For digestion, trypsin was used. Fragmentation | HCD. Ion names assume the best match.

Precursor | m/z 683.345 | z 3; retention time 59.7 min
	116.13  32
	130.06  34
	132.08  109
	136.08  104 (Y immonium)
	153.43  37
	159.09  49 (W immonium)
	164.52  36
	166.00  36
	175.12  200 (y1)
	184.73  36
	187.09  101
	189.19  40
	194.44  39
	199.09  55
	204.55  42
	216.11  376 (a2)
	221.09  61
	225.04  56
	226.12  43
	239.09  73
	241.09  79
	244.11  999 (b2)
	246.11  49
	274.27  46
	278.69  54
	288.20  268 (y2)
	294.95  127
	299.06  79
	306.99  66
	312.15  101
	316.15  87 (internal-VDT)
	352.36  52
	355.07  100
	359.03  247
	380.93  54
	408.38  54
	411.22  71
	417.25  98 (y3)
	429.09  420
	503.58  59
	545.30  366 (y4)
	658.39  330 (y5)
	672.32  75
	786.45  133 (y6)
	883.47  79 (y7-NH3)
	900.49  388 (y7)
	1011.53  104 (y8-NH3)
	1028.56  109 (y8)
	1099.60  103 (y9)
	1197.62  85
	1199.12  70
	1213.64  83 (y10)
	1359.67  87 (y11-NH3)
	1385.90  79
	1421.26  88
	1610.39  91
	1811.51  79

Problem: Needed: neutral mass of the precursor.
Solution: The m/z less the proton mass (1.00728), all multiplied by 3, is 2047.013 Da.

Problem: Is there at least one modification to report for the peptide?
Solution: Yes, report deamidation on Q15.

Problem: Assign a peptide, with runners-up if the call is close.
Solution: {"GWVDTIYNAQNQLQQ[+0.9840]LR": "98%"}

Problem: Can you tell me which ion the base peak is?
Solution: Peak at m/z 244.11, assigned b2: the first 2 residues (GW), charge 1+.